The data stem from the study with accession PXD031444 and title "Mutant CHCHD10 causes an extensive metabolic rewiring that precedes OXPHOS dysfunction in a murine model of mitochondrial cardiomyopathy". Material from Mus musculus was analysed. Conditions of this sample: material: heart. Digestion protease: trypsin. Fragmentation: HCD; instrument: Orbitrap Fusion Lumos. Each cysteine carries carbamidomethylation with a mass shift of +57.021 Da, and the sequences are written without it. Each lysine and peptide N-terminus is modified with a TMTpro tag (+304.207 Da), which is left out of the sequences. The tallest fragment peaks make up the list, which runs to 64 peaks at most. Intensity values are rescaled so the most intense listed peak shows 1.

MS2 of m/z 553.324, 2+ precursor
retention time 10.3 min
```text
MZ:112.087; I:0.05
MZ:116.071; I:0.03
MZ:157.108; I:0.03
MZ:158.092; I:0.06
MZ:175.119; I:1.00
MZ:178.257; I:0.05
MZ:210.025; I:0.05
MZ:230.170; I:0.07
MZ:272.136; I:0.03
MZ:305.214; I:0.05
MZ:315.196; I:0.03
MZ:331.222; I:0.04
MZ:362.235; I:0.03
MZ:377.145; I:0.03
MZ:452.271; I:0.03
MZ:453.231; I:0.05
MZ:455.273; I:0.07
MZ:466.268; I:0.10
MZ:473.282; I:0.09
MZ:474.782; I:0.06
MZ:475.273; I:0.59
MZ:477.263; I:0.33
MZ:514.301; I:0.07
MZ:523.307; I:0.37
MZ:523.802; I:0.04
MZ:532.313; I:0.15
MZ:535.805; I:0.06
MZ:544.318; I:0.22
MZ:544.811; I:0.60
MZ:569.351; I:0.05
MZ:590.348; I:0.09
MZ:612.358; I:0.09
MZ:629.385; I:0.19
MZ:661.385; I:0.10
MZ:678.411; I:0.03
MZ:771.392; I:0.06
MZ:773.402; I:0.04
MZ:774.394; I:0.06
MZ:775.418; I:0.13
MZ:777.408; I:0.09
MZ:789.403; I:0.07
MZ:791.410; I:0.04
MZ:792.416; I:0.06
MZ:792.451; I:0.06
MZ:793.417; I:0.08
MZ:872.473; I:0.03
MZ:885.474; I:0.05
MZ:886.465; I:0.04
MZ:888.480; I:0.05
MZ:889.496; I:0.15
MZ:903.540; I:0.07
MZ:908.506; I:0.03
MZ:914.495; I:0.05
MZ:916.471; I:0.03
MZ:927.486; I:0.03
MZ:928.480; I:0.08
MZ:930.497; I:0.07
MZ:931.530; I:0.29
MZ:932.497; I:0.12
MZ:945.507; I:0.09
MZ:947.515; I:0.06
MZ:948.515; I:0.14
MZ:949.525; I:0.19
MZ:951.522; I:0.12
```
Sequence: GDIANRR
P(correct): 99%
Modifications: only the fixed ones
Calculated monoisotopic mass: 1104.6324 Da
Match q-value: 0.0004
From protein: Spectrin alpha chain, non-erythrocytic 1 (Sptan1, P16546)
Observed mass: 1104.633 Da
Order taken from the database: none
What each peak is: 175.12 y1 +R, 331.22 y2 +R, 629.39 y5 +IAN, 315.20 y5++, 362.24 b1 +G, 477.26 b2 +D, 590.35 b3 +I, 661.39 b4 +A, 931.53 b6 +NR, 466.27 b6++, 157.11 y1-H2O, 158.09 y1-NH3, 612.36 y5-NH3, 914.50 b6-NH3, 544.32 precursor-H2O++, 544.81 precursor-NH3++, 455.27 internal-IANR, 112.09 Imm-R-NH3, 305.21 whole tag